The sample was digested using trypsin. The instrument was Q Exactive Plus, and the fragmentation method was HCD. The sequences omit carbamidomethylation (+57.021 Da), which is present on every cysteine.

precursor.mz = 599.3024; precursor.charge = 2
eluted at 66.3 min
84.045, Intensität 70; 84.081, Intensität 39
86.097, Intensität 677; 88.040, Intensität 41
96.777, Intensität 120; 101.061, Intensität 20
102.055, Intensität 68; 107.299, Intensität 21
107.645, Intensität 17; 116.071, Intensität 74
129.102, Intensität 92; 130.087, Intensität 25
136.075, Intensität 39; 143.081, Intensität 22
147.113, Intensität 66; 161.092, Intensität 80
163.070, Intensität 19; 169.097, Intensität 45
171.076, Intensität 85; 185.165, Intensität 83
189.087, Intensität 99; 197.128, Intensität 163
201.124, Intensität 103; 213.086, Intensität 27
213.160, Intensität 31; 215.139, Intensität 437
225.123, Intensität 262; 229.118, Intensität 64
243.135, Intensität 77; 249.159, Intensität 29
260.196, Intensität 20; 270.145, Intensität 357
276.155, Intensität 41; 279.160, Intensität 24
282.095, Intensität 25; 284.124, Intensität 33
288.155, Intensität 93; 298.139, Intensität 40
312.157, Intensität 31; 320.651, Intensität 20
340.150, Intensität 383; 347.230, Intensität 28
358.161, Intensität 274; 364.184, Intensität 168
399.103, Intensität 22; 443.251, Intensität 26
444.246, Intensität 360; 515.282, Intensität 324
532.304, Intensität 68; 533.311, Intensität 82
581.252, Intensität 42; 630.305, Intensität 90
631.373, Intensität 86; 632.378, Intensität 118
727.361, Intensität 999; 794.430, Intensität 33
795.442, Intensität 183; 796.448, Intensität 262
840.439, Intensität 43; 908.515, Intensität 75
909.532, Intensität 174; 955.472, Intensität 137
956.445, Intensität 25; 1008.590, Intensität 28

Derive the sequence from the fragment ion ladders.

Precursor m/z = 599.3024, charge = 2+, neutral mass = 1196.590 Da.

y ions in order from the C-terminus, measured from water plus a proton (19.018):
y1 147.113: +128.095 = K
y2 276.155: +129.042 = E
y4 444.246: +168.091 = a gap consistent with A + P
y5 515.282: +71.036 = A
y6 630.305: +115.023 = D
y7 727.361: +97.056 = P
y8 840.439: +113.078 = L/I
y9 955.472: +115.033 = D
Final y -> MH+: 242.13 = a gap consistent with E + L/I, or K + N

Series: b; read from: N-terminus; start: a proton (1.007):
b2 243.135: +242.128 = a gap consistent with E + L/I, or K + N
b3 358.161: +115.026 = D

Combined: <242.128>DLPDA<168.091>EK. These steps give only the mass of each gap. I and L are not distinguished.

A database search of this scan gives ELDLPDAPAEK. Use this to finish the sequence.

EL weighs 242.127, for the gap of 242.128.
PA weighs 168.090, for the gap of 168.091.
Whole peptide: calculated 1196.592 Da, measured 1196.590.

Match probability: 99%
Marked peaks: y1 +K = 147.113, y2 +E = 276.155, y4 +PA = 444.246, y5 +A = 515.282, y6 +D = 630.305, y7 +P = 727.361, y7²⁺ = 364.184, y8 +L = 840.439, y9 +D = 955.472, b2 +EL = 243.135, b3 +D = 358.161, y1-H2O = 129.102, y1-NH3 = 130.087, b2-H2O = 225.123, b3-H2O = 340.150, a1 = 102.055, a2 = 215.139, AP internal = 169.097, LD-CO internal = 201.124, PD internal = 213.086, LD internal = 229.118, PDA internal = 284.124, PAE internal = 298.139, PDAPAE internal = 581.252, immonium E-H2O = 84.045, immonium K-NH3 = 84.081, immonium L/I = 86.097, immonium D = 88.040